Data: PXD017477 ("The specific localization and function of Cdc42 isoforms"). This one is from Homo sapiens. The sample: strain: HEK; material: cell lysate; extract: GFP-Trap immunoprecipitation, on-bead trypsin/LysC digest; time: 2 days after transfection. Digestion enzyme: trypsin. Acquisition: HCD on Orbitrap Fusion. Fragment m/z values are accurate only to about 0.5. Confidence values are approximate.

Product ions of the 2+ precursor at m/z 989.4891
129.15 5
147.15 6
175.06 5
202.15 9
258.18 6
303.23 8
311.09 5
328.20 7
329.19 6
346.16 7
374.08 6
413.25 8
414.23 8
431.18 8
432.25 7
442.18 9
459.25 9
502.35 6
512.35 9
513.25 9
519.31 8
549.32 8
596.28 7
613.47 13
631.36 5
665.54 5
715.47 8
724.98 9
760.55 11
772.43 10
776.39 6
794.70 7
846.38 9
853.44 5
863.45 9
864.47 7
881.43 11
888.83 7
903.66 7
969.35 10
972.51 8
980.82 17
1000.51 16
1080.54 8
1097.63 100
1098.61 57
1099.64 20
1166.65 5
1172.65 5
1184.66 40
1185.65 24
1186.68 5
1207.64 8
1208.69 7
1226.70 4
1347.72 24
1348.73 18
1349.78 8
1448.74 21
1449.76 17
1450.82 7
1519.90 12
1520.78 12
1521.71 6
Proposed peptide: SNSGLATYSPPMGPVSERK
Reliability: 99%
Competing matches: none
Monoisotopic mass: 1976.9626 Da; Error: +0.5 ppm; Bonds covered: 15 of 18; Source protein: Neurofibromin (NF1, P21359); Species: Homo sapiens; Observed mass: 1976.964 Da
Matched peaks: 129.15 y1-H2O+, 147.15 y1+, 202.15 b2+, 303.23 y2+, 328.20 b4-H2O+, 346.16 b4+, 414.23 y3-H2O+, 431.18 a5+, 432.25 y3+, 442.18 b5-NH3+, 459.25 b5+, 512.35 b6-H2O+, 513.25 b6-NH3+, 519.31 y4+, 549.32 y10++, 613.47 b7-H2O+, 631.36 b7+, 665.54 y12-H2O++, 715.47 y6+, 724.98 y13++, 760.55 y14++, 772.43 y7+, 776.39 b8-H2O+, 853.44 a9+, 863.45 b9-H2O+, 881.43 b9+, 903.66 y8+, 980.82 p-H2O++, 1000.51 y9+, 1080.54 y10-NH3+, 1097.63 y10+, 1098.61 y10+ isotope, 1166.65 y11-H2O+, 1184.66 y11+, 1185.65 y11+ isotope, 1347.72 y12+, 1348.73 y12+ isotope, 1448.74 y13+, 1449.76 y13+ isotope, 1519.90 y14+, 1520.78 y14+ isotope